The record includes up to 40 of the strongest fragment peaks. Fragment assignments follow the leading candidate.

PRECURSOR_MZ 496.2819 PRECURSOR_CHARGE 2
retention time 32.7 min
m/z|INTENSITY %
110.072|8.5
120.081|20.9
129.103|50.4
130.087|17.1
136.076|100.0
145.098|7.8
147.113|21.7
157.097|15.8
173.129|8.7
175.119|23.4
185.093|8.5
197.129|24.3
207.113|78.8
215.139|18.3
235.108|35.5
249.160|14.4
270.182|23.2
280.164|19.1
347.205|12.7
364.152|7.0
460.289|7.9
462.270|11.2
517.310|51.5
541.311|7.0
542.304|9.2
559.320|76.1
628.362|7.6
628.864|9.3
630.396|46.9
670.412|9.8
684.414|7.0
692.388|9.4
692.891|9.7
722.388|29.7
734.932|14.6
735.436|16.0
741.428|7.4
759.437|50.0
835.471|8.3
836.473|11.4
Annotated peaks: 175.12 is y_1+ | 462.27 is y_4+ | 559.32 is y_5+ | 280.16 is y_5++ | 722.39 is y_6+ | 835.47 is y_7+ | 157.10 is b_2+ | 270.18 is b_3+ | 541.31 is y_5-H2O+ | 129.10 is a_2+ | 136.08 is immonium Y
Proposed peptide: GVIYPSISR (confident, 99%)
PTMs: none
Calculated monoisotopic mass: 990.5498 Da
Cleavages seen: 5 of 8
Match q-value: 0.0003
Observed mass: 990.549 Da
Residues the ladder does not order: G1-V2, S6-S8

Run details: Enzymatic digestion was performed using trypsin. The technique used to fragment the peptides was HCD.